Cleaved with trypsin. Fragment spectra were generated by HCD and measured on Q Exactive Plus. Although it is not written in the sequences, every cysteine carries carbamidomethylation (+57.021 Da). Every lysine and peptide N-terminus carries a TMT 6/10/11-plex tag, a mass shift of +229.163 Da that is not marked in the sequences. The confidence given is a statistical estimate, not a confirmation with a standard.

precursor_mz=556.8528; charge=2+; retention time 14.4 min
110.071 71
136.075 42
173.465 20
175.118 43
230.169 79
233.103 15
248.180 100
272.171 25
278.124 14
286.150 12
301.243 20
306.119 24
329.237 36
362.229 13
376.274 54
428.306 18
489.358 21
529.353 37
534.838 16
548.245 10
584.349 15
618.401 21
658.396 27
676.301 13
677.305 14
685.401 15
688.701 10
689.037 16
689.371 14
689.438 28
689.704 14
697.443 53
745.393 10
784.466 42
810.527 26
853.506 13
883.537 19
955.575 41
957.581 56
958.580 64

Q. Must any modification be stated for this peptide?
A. No modifications to list.

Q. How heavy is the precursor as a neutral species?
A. 1111.691 Da. Working: subtract the proton mass 1.00728 from the m/z, then multiply by 2.

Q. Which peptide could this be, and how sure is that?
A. VVTPAIQR, confident, 99%

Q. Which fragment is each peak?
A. y1 175.118, cleaved tag 230.169, y2-NH3 286.150, a1 301.243, b1 329.237, b2 428.306, b3 529.353, y5 584.349, y6 685.401, b5 697.443, y7 784.466, b6 810.527

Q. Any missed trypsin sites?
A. Missed sites: 0.

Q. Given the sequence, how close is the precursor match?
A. The m/z should be 556.8531 in theory, so the error is -0.5 ppm.

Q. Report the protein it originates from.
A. Hypercellular protein hypA-like protein (CTHT_0028180, G0S7H7, Chaetomium thermophilum), residues 917 to 924.

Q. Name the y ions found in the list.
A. y1, y5, y6 and y7.